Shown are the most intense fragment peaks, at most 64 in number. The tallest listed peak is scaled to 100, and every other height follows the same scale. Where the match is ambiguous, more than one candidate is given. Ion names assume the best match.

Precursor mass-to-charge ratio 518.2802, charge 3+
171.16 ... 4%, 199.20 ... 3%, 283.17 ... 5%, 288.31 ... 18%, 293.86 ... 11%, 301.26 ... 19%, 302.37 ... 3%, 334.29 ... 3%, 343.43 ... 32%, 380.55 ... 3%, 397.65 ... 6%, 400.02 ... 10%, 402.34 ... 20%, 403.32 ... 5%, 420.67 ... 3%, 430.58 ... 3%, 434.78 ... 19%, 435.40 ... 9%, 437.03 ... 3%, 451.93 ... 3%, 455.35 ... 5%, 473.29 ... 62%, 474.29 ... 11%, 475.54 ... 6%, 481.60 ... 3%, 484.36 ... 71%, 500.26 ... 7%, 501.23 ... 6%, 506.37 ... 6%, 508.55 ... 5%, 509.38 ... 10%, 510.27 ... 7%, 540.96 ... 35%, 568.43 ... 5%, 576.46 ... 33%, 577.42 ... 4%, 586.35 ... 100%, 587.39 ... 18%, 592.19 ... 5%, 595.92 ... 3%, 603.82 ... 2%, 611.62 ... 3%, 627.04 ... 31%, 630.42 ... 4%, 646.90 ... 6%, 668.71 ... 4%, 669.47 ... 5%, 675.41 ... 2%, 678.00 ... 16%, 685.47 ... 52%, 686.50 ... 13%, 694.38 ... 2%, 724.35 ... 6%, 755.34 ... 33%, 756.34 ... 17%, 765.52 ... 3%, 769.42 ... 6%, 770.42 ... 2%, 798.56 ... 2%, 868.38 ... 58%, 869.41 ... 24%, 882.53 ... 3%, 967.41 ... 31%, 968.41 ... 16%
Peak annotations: y3 +GPK 301.26, y4 +T 402.34, y5 +A 473.29, y6 +L 586.35, y6(2+) 293.86, y7 +V 685.47, y7(2+) 343.43, y8 +L 798.56, y8(2+) 400.02, y12(2+) 678.00, b2 +VV 199.20, b5 +DYD 592.19, b6 +Y 755.34, b7 +L 868.38, b7(2+) 434.78, b8 +V 967.41, b8(2+) 484.36, b9(2+) +L 540.96, b10(2+) +A 576.46, b11(2+) +T 627.04, y3-H2O 283.17, y5-H2O 455.35, a2 171.16, y4 isotope 403.32, y5 isotope 474.29, y6 isotope 587.39, y7 isotope 686.50, b6 isotope 756.34, b7 isotope 869.41, b8 isotope 968.41
Best candidate: VVDYDYLVLATGPK (near certain)
Elemental formula: C73H113N15O22
Calculated mass: 1551.8185 Da
Precursor mass error: +0.2 ppm
Share of listed intensity explained: 82%
Cleavages seen: 8 of 13
Measured neutral mass: 1551.819 Da
Order not shown by the fragments: D3-D5, G12-K14

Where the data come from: Species listed for the study: Bathymodiolus thermophilus and Bathymodiolus azoricus. Recorded for this sample: material: gill tissue. The proteins had been digested by trypsin. Expect fragment mass errors of up to 0.5 m/z.